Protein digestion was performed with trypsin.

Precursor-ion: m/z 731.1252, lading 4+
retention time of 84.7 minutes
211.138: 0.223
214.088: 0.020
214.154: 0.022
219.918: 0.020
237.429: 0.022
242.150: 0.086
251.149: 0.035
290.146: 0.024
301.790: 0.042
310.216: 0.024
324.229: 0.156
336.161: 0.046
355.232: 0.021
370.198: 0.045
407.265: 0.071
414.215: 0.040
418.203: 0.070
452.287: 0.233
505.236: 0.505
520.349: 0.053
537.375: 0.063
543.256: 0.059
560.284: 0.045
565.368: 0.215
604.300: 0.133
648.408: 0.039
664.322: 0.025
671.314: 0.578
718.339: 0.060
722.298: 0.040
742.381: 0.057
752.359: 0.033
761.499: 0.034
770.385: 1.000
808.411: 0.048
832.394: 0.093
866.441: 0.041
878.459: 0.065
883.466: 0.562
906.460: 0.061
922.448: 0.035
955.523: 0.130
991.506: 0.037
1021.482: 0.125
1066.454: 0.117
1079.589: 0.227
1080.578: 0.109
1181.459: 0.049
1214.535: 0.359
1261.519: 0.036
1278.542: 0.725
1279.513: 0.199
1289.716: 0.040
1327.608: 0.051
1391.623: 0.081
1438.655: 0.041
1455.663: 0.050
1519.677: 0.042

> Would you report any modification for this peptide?
Yes, it carries oxidation on M18.

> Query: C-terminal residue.
Residue: arginine (R).

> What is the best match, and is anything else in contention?
#1 HLYEQVIPVPLIQLPDSM[+15.9949]NNVSGADR (99%)

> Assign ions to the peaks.
y2 (290.15) | y4 (418.20) | y5 (505.24) | y6 (604.30) | y7 (718.34) | y8 (832.39) | y10 (1066.45) | y12 (1278.54) | y13 (1391.62) | y14 (1519.68) | b2 (251.15) | b3 (414.22) | b4 (543.26) | b5 (671.31) | b5^2 (336.16) | b6 (770.39) | b7 (883.47) | b9 (1079.59) | b11 (1289.72) | y12-CH4SO (1214.54) | y12-NH3 (1261.52) | b7-NH3 (866.44) | internal IQ-CO (214.15) | internal IQ (242.15) | internal PLI (324.23) | internal LIQ (355.23) | internal IPVP (407.27) | internal PLIQ (452.29) | internal PVPLI (520.35) | internal PLIQL (565.37) | internal PVPLIQ (648.41)